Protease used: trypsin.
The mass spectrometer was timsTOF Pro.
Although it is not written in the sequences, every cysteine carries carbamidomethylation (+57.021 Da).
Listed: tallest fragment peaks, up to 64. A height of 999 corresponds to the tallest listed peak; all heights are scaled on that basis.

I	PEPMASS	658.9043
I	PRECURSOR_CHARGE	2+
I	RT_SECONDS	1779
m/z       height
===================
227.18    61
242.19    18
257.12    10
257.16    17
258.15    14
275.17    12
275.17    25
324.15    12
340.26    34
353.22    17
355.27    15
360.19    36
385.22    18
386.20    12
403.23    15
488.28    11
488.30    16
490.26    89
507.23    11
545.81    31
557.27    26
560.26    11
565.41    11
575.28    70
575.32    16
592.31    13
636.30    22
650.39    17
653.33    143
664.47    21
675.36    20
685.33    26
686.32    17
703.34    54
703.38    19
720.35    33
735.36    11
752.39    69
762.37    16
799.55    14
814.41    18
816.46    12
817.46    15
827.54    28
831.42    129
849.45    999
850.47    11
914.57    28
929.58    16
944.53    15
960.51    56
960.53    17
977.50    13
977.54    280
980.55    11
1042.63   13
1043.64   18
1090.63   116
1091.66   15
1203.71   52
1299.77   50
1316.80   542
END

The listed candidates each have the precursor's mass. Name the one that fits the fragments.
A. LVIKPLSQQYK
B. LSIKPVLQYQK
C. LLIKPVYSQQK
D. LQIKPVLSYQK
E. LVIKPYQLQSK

LLIKPVYSQQK, listed as C. Matched fragment ions of the b and y series: 3 for A, 3 for B, 17 for C, 3 for D and 1 for E.

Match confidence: 99%
Peak labels:
275.17 → y2 +QK
403.23 → y3 +Q
490.26 → y4 +S
653.33 → y5 +Y
752.39 → y6 +V
849.45 → y7 +P
977.54 → y8 +K
1090.63 → y9 +I
545.81 → y9^2
1203.71 → y10 +L
227.18 → b2 +LL
340.26 → b3 +I
565.41 → b5 +KP
664.47 → b6 +V
827.54 → b7 +Y
914.57 → b8 +S
1042.63 → b9 +Q
257.16 → y2-18
258.15 → y2-17
385.22 → y3-18
386.20 → y3-17
636.30 → y5-17
735.36 → y6-17
960.51 → y8-17
799.55 → a7
650.39 → precursor-17^2
1316.80 → precursor
242.19 → int IK
257.12 → int QQ
355.27 → int LIK
360.19 → int PVY
575.28 → int PVYSQ
703.34 → int PVYSQQ